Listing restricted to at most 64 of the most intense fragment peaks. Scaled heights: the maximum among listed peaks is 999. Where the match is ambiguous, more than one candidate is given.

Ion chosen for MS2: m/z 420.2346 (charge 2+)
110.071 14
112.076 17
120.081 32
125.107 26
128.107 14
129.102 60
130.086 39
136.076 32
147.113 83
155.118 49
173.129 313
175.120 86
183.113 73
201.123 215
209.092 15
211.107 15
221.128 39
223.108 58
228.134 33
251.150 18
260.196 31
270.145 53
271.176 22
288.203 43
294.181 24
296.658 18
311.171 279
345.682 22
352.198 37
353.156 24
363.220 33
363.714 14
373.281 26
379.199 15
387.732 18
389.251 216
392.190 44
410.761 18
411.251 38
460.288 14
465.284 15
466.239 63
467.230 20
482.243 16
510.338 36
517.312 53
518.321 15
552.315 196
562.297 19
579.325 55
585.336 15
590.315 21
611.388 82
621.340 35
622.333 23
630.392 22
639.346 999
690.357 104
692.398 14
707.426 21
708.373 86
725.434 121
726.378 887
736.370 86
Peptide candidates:
1. LSSYTLR, near certain
Cleavages seen: 6 of 6
Measured neutral mass: 838.455 Da
Stretches of unproven order: none
What each peak is: {"136.076": "Imm-Y", "173.129": "a2", "175.120": "y1", "183.113": "b2-H2O", "201.123": "b2", "270.145": "b3-H2O", "271.176": "y2-NH3", "288.203": "y2", "311.171": "y5-H2O++", "389.251": "y3", "552.315": "y4", "621.340": "y5-H2O", "639.346": "y5", "708.373": "y6-H2O", "726.378": "y6"}

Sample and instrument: Sample conditions: run type: standard. Peptides were fragmented with HCD. Origin: chemical peptide synthesis.